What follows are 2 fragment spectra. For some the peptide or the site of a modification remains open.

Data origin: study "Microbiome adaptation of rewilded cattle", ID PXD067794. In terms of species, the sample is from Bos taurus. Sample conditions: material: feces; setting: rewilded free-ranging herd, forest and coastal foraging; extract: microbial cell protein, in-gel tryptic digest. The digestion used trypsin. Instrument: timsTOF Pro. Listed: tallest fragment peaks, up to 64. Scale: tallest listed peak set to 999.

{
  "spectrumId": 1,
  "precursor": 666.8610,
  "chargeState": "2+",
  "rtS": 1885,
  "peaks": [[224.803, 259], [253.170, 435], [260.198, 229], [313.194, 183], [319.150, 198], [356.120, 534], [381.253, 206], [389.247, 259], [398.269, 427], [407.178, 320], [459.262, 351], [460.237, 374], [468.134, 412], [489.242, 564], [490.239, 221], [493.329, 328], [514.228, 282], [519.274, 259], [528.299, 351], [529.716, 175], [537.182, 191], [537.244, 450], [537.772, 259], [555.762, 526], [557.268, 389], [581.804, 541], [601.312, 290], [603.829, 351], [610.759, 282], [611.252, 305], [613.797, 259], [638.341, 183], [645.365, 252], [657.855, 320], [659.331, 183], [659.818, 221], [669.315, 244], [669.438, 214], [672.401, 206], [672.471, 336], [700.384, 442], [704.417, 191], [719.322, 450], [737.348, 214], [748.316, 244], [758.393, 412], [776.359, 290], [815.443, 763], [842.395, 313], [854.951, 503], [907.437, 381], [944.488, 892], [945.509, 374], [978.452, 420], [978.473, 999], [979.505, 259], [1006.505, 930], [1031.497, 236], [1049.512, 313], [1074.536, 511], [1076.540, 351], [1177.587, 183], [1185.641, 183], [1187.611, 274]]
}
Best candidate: (+57.02)-LRPIYDEELK
Probability: 0.70
Fragment annotation: y2 +LK (260.198), y3 +E (389.247), y8 (1006.505), y9^2+ +R (581.804), b6 (815.443), b7 +E (944.488), parent-H2O^2+ (657.855)

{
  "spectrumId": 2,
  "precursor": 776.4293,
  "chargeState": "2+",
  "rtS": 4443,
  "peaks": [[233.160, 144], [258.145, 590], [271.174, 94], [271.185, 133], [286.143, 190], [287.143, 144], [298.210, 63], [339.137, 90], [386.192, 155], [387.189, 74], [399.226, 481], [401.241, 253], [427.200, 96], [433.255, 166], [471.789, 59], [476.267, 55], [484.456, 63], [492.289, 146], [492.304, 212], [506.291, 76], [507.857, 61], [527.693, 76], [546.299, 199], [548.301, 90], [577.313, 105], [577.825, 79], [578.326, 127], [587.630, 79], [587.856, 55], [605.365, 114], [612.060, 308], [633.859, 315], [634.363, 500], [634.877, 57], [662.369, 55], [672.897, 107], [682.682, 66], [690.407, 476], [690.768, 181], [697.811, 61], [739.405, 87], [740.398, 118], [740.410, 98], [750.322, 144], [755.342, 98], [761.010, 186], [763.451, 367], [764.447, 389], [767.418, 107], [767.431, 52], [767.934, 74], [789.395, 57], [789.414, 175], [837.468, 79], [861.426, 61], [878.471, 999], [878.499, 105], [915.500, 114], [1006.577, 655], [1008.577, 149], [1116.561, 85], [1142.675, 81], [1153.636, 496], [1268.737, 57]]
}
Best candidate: (+57.02)-DLLFKDSALGFLR
Probability: 0.80
Other contenders: D(+57.02)LLFKDSALGFLR, 0.10
Fragment annotation for the first candidate: y4 (492.289), y5 +L (605.365), y7 +SA (763.451), y8 +D (878.471), y9 +K (1006.577), y10 +F (1153.636), y10^2+ (577.313), y11^2+ +L (633.859), y12^2+ +L (690.407), b2 +(+57.02)-DL (286.143), b3 +L (399.226), b4 +F (546.299), b6 +KD (789.414), y2-NH3 (271.174), a2 (258.145), parent-H2O^2+ (767.431), int. DSAL (387.189), parent-H2O^2+ isotope (767.934)